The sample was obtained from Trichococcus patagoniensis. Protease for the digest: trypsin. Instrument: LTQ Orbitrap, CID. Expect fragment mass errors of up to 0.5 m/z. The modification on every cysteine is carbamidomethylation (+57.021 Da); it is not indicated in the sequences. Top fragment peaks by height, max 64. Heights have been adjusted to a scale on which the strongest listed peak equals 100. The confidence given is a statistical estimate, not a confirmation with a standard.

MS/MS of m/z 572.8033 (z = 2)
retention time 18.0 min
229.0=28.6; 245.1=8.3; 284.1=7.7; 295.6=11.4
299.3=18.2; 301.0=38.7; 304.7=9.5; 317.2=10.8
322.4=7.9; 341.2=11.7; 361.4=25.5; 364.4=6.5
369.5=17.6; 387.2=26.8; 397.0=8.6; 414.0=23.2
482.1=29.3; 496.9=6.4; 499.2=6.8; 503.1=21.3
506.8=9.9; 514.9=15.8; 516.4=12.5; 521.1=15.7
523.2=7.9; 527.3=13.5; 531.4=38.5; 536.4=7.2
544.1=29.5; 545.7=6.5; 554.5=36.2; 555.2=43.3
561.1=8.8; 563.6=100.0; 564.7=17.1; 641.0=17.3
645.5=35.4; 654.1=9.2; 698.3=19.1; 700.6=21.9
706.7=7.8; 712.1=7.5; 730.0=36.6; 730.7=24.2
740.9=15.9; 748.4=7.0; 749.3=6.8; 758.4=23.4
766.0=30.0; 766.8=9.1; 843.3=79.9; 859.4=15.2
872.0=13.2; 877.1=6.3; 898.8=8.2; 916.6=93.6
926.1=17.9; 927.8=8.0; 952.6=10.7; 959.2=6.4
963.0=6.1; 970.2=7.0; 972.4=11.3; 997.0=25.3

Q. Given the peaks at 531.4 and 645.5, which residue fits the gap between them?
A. Gap of 114.1 observed, consistent with residue mass 114.0 for asparagine (N).

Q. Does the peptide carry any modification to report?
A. No, nothing to report.

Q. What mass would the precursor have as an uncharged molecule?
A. The expression (m/z − 1.00728) × 2 evaluates to 1143.592 Da.

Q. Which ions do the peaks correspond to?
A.
y3	361.4
b4	387.2
y10^2	523.2
y5	531.4
p-H2O^2	563.6
y6	645.5
y7	758.4
y8	859.4
y9	916.6
b10-H2O	952.6

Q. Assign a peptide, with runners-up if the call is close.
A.
1. VEGTINGIGER	0.99